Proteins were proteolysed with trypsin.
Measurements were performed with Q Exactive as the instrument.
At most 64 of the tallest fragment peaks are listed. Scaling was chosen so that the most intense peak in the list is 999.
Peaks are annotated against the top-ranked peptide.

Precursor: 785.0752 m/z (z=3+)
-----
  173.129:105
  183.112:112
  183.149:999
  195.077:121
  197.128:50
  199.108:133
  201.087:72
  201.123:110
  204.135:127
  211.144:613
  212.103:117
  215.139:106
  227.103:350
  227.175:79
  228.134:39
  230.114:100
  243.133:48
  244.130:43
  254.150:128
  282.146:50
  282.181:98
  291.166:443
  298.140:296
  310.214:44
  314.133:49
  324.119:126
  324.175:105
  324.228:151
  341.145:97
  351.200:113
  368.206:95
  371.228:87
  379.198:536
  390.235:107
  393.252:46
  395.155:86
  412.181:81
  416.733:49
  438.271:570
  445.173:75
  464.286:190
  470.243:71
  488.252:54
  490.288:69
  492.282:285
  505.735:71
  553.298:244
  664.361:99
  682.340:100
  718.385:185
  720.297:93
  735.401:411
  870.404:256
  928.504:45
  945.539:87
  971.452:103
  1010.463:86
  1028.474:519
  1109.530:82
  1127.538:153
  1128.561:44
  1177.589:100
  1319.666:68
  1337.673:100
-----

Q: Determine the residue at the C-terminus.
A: K (lysine).

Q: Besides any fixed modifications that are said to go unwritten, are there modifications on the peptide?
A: Yes, the peptide has cyclisation to pyroglutamate on the N-terminus.

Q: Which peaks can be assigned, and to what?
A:
y2+ 204.14
internal VSG 244.13
a3+ 254.15
b3+ 282.15
internal API 282.18
y3+ 291.17
internal PEA 298.14
internal VPL 310.21
internal PLL 324.23
internal NPE 341.15
a4+ 351.20
internal IVGT 371.23
b4+ 379.20
y4+ 390.24
internal NPEA 412.18
internal PLLN 438.27
a5+ 464.29
b5+ 492.28
y10-H2O++ 505.74
y5+ 553.30
y6+ 682.34
y8+ 870.40
y9+ 971.45
y10-H2O+ 1010.46
y10+ 1028.47
y11-H2O+ 1109.53
y11+ 1127.54
y13-H2O+ 1319.67
y13+ 1337.67

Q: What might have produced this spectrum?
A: (pyro)-QAVPLLNPEAPIVGTGMEYVSGK, confident

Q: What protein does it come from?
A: DNA-directed RNA polymerase subunit beta (rpoB, A0A0B6AKT8), residues 646 to 668.

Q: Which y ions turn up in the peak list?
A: y2, y3, y4, y5, y6, y8, y9, y10, y11 and y13.

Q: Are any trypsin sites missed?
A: No site was missed.

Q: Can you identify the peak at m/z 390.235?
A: The ion observed at m/z 390.235 is y4+. It represents the last 4 residues (VSGK), charge 1+.